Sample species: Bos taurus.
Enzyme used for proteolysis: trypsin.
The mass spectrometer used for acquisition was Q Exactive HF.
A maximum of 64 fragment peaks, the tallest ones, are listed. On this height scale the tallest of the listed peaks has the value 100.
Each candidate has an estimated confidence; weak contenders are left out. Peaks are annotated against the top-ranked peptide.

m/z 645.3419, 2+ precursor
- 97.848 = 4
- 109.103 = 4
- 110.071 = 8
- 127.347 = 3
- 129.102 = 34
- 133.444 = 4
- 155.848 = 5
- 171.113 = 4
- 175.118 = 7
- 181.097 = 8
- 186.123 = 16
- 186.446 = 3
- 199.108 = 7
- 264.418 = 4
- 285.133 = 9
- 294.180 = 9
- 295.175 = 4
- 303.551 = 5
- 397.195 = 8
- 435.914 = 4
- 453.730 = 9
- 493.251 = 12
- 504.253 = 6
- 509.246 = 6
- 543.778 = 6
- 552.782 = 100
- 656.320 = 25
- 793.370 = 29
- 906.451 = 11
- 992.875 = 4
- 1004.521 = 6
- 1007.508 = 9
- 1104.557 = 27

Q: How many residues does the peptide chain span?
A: 11 amino acid residues.

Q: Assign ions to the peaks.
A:
| m/z | ion |
|---|---|
| 175.118 | y(1) +R |
| 493.251 | y(4) +FNG |
| 656.320 | y(5) +Y |
| 793.370 | y(6) +H |
| 397.195 | y(6)++ |
| 906.451 | y(7) +L |
| 453.730 | y(7)++ |
| 1007.508 | y(8) +T |
| 504.253 | y(8)++ |
| 1104.557 | y(9) +P |
| 552.782 | y(9)++ |
| 186.123 | b(2) +GK |
| 543.778 | y(9)-H2O++ |
| 171.113 | int PT-CO |
| 181.097 | int PT-H2O |
| 199.108 | int PT |
| 110.071 | immonium H |

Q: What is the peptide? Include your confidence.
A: GKPTLHYFNGR - 99%

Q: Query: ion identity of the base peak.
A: The ion at m/z 552.782 is y(9)++, corresponding to the last 9 residues (PTLHYFNGR), charge 2+.